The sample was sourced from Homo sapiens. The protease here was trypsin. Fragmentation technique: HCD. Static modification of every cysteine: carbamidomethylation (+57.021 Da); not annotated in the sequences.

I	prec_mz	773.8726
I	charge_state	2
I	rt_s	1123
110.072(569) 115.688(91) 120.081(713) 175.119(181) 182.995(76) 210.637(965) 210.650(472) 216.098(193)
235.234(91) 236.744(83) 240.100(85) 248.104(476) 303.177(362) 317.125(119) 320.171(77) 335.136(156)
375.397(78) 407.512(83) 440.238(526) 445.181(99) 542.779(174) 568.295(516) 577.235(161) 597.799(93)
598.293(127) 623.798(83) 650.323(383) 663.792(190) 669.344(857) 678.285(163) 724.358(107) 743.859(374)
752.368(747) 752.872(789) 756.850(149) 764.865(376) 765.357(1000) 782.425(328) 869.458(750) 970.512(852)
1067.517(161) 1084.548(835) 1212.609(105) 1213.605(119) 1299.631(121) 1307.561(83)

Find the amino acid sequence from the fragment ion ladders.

The precursor at m/z 773.8726, charge 2+, has a neutral mass of 1545.731 Da.

The y ions, taken from the C-terminus, build up from water plus a proton (19.018):
y1 175.119: +156.101 = R
y2 303.177: +128.058 = Q
y3 440.238: +137.061 = H
y4 568.295: +128.057 = Q
y5 669.344: +101.049 = T
y6 782.425: +113.081 = L/I
y7 869.458: +87.033 = S
y8 970.512: +101.054 = T
y9 1084.548: +114.036 = N
y10 1212.609: +128.061 = Q
y11 1299.631: +87.022 = S
Between the last y ion and the whole peptide (MH+): 247.11 = an unassigned stretch

Take a proton (1.007) as the start and read the b series from the N-terminus:
b? 248.104: +247.097 = an unassigned stretch
b? 335.136: +87.032 = S
b? 577.235: +242.099 = a gap that fits N + Q (order open)
b? 678.285: +101.050 = T

Together the steps give <247.097>SQNTSLTQHQR, with each open stretch written as its mass. L = Leu or Ile.

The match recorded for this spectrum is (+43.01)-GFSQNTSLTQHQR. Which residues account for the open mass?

(+43.01)-GF weighs 247.096, for the gap of 247.097.
Its calculated mass is 1545.728 Da, and the precursor gives 1545.731.

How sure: almost certain
Peak assignments:
- precursor-NH3^2, 765.357
- y5, 669.344
- y8, 970.512
- y9, 1084.548
- y7, 869.458
- imm F, 120.081
- imm H, 110.072
- y3, 440.238
- y4, 568.295
- b2, 248.104
- y11^2, 650.323
- precursor-H2O^2, 764.865
- y2, 303.177
- y6, 782.425
- int(SQ), 216.098
- y1, 175.119
- y9^2, 542.779
- b6, 678.285
- b5, 577.235
- y9-NH3, 1067.517
- b3, 335.136
- y10-NH3^2, 598.293
- y11, 1299.631
- b3-H2O, 317.125
- y10 M+1, 1213.605
- y10, 1212.609
- b4-H2O, 445.181
- y10-H2O^2, 597.799